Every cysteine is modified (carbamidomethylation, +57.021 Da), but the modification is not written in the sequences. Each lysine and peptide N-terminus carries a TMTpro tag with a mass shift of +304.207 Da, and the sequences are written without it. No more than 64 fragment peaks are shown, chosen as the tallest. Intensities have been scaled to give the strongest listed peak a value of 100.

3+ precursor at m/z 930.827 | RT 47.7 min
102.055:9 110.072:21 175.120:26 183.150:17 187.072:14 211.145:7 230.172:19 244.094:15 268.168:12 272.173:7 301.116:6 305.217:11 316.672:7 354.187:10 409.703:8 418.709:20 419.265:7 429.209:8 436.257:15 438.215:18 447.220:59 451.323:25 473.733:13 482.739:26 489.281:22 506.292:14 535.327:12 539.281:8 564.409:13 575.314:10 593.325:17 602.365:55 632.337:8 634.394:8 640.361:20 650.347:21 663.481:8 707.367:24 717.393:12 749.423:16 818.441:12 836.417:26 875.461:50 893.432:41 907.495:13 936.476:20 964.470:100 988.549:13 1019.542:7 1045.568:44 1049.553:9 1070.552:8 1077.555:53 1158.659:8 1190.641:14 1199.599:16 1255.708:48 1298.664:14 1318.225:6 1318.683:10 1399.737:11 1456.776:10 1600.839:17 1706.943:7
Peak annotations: 175.120 is y1 +R; 1019.542 is y8; 640.361 is b8 2+; 102.055 is immonium E; 110.072 is immonium H; 305.217 is cleaved tag
Peptide candidates: {"RIPIHNEDITYDELVLMMQR": "60%"}

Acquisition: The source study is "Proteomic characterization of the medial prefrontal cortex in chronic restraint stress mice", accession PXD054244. Sample species: Mus musculus. Sample conditions: material: medial prefrontal cortex. Cleaved with trypsin. The experiment used Orbitrap Fusion Lumos as its mass spectrometer.